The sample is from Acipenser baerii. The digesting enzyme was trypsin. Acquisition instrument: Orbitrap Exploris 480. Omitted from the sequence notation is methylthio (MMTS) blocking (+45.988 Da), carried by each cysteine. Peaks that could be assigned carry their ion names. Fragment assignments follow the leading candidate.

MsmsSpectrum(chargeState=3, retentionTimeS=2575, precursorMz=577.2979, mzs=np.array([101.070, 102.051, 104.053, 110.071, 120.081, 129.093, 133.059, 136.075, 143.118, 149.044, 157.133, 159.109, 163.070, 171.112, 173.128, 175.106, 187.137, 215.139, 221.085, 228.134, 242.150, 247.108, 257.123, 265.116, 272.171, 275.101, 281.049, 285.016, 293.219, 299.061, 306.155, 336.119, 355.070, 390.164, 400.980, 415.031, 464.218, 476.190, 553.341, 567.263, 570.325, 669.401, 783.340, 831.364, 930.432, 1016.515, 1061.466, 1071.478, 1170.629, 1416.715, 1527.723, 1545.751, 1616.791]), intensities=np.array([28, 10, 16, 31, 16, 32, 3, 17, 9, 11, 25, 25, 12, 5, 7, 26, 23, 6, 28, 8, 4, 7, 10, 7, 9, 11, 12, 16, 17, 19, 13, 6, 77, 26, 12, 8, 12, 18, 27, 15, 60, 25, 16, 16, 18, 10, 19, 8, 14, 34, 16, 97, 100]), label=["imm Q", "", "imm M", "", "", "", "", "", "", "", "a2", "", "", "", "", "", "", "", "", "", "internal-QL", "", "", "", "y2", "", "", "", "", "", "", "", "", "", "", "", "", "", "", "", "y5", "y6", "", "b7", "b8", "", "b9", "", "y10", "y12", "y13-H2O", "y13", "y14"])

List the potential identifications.
LAEMDRDVMVGQLPR
Posterior probability: 99%
Other possibilities: none close

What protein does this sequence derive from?
Protein LZIC (EOD39_15202, A0A662YJY4, Acipenser ruthenus), residues 110 to 124 (shared; other genes: 1).

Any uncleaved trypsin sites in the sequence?
Yes, 1; the enzyme did not cut after R6.

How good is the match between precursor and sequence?
Against the calculated m/z of 577.2956, the error is +3.9 ppm.

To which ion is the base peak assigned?
It is y14 at m/z 1616.791: the last 14 residues (AEMDRDVMVGQLPR), charge 1+.